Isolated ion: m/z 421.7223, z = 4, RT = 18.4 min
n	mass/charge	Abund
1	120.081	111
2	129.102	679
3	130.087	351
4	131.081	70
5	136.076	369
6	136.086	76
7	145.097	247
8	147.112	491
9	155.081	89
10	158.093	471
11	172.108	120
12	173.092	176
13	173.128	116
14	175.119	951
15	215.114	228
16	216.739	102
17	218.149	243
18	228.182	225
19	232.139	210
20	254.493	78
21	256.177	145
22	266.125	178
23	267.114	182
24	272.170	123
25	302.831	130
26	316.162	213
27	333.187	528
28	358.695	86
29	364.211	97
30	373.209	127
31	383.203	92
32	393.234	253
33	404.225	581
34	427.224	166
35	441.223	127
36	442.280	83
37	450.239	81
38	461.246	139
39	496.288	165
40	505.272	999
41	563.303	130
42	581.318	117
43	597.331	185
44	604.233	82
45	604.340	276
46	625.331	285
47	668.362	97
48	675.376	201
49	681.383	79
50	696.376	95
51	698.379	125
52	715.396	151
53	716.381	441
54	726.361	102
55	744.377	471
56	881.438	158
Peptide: RVHTSYHQAVTATGR 0.99
Theoretical neutral mass: 1682.8601 Da
Mass error: -0.0 ppm
Explained intensity: 63%
Bonds covered: 12 of 14
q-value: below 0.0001
Protein match: DNA polymerase I (polA, B4EZ66)
Organism: Proteus mirabilis
Neutral mass: 1682.860 Da
Residues the ladder does not order: R1-V2, T4-S5
Annotated peaks: {"175.119": "y1", "232.139": "y2", "333.187": "y3", "404.225": "y4", "505.272": "y5", "604.340": "y6", "675.376": "y7", "256.177": "b2", "393.234": "b3", "581.318": "b5", "744.377": "b6", "881.438": "b7", "441.223": "b7²⁺", "158.093": "y1-NH3", "215.114": "y2-NH3", "316.162": "y3-NH3", "120.081": "b2-NH3²⁺", "563.303": "b5-H2O", "726.361": "b6-H2O", "228.182": "a2", "716.381": "a6", "145.097": "int TA-CO", "155.081": "int TA-H2O", "173.092": "int TA", "266.125": "int HQ", "373.209": "int VTAT", "136.076": "imm(Y)"}

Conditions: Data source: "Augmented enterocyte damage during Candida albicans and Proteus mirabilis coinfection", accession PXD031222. The study covers Candida albicans and Proteus mirabilis HI4320. Conditions of this sample: strain: HI4320; medium: KBM cell culture medium; treatment: none (unconditioned medium); time: 5 h. Proteins were subjected to digestion with trypsin. Recorded on Q Exactive HF.